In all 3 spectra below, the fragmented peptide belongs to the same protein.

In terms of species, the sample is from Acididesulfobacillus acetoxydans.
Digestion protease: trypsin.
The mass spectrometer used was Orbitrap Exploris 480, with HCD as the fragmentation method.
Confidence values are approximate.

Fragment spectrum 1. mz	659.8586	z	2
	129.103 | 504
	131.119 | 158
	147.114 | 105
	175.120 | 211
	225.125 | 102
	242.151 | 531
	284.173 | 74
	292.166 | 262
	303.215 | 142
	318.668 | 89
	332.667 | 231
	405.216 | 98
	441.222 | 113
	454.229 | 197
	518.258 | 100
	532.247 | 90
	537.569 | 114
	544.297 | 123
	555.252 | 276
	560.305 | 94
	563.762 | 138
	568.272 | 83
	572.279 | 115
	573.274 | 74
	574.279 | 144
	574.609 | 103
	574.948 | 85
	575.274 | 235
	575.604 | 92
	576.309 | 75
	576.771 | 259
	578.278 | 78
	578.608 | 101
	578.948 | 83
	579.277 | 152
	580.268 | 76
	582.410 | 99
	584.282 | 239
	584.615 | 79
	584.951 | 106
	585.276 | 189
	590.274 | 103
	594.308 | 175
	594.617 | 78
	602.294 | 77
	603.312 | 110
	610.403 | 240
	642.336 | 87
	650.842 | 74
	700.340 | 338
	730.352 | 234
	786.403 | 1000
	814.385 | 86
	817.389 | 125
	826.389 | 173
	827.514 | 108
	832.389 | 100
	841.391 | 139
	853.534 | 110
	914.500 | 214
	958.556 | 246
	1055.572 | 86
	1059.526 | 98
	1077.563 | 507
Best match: IQYKPEGENLK
Probability: 0.99
Could also be: none
Fragment matches: 147.114 y1, 560.305 y5, 786.403 y7, 914.500 y8, 1077.563 y9, 603.312 y10++, 242.151 b2, 405.216 b3, 1059.526 b9, 129.103 y1-H2O, 594.308 y10-H2O++, 225.125 b2-NH3

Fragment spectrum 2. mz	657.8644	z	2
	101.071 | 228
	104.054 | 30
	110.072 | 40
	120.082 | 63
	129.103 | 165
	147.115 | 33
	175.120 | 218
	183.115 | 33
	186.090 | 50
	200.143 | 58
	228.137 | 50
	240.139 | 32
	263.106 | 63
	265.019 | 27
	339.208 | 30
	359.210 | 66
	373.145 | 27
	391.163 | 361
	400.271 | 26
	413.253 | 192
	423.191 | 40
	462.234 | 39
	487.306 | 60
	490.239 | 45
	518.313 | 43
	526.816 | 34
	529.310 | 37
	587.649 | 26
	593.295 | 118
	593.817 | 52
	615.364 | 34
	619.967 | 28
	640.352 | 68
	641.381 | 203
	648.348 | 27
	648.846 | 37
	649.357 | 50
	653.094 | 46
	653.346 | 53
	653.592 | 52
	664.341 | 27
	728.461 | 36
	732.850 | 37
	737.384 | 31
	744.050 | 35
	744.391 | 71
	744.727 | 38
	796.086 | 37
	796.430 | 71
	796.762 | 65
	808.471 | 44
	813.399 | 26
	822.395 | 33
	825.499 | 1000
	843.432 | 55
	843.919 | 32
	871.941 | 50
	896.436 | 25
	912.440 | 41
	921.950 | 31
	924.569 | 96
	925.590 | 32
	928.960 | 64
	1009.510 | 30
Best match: FDQVPLQKPRS
Probability: 0.99
Could also be: none
Fragment matches: 359.210 y3, 487.306 y4, 615.364 y5, 728.461 y6, 825.499 y7, 413.253 y7++, 924.569 y8, 526.816 y9++, 263.106 b2, 391.163 b3, 490.239 b4, 808.471 y7-NH3, 518.313 y9-NH3++, 373.145 b3-H2O, 648.846 precursor-H2O++, 649.357 precursor-NH3++, 200.143 internal QV-CO, 228.137 internal QV, 339.208 internal PLQ, 101.071 Imm-Q, 120.082 Imm-F

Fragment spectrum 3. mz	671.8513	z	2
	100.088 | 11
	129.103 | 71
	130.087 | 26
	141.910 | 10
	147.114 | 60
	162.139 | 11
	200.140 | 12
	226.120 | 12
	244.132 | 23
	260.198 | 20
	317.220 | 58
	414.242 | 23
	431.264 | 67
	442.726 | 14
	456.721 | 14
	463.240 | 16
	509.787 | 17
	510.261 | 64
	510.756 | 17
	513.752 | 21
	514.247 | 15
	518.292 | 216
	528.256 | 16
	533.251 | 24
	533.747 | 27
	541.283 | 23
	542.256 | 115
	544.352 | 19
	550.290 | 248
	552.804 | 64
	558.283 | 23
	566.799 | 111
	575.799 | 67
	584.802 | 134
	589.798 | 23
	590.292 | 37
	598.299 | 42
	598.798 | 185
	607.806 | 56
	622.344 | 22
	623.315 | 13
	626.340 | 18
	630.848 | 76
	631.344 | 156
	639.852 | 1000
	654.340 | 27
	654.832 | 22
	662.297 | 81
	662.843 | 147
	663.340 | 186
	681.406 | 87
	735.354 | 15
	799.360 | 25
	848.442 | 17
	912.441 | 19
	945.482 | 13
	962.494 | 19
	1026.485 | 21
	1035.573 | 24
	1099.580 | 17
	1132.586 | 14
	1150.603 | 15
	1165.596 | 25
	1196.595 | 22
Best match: KDM[+15.9949]RDHLNGIK
Probability: 0.99
Could also be: none
Fragment matches: 147.114 y1, 260.198 y2, 317.220 y3, 431.264 y4, 544.352 y5, 681.406 y6, 1099.580 y9, 550.290 y9++, 607.806 y10++, 244.132 b2, 662.297 b5, 799.360 b6, 912.441 b7, 456.721 b7++, 1026.485 b8, 513.752 b8++, 542.256 b9++, 1196.595 b10, 598.798 b10++, 129.103 y1-H2O, 130.087 y1-NH3, 414.242 y4-NH3, 1035.573 y9-CH4SO, 518.292 y9-CH4SO++, 541.283 y9-H2O++, 1150.603 y10-CH4SO, 226.120 b2-H2O, 598.299 b5-CH4SO, 735.354 b6-CH4SO, 848.442 b7-CH4SO, 533.251 b9-H2O++, 533.747 b9-NH3++, 1132.586 b10-CH4SO, 589.798 b10-H2O++, 590.292 b10-NH3++, 639.852 precursor-CH4SO++, 662.843 precursor-H2O++, 663.340 precursor-NH3++

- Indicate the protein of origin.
  CRISPR-associated protein APE2256 (DEACI_0431, A0A8S0WQR9).

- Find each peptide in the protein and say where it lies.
  KDMRDHLNGIK (21-31), IQYKPEGENLK (342-352), FDQVPLQKPRS (384-394).

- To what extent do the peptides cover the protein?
  Residue count: 33 covered of 394 total (8%).